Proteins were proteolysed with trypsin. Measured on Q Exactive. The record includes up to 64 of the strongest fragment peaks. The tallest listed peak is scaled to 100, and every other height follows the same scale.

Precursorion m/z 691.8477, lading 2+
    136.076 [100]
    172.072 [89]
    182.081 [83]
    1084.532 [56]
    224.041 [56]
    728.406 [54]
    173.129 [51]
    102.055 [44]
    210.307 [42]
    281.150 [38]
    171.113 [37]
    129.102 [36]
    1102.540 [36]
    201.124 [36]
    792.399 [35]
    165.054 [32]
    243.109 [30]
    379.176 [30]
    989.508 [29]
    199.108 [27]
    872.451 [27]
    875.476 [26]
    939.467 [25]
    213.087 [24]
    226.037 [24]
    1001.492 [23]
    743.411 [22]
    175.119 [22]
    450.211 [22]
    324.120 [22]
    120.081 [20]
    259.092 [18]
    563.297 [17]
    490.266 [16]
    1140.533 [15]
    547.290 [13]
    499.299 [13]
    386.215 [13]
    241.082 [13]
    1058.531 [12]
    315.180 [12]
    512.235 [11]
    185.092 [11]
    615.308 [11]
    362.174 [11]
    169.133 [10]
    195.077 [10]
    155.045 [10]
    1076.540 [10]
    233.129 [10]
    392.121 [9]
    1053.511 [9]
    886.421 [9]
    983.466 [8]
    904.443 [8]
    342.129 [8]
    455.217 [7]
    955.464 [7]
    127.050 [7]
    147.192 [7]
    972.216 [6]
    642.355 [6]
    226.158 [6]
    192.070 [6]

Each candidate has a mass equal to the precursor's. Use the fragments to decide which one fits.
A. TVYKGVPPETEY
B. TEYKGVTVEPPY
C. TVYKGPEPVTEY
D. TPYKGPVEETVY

D, which is TPYKGPVEETVY. Matching b and y ions: 2 for A, 1 for B, 3 for C and 10 for D.

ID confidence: 0.99
Peak assignments: [(136.076, "imm. Y"), (182.081, "y1"), (1084.532, "b10-H2O"), (102.055, "imm. E"), (281.150, "y2"), (171.113, "a2"), (1102.540, "b10"), (199.108, "b2"), (872.451, "b8"), (1001.492, "b9"), (743.411, "b7"), (490.266, "b4"), (547.290, "b5"), (362.174, "b3"), (455.217, "PVEE internal")]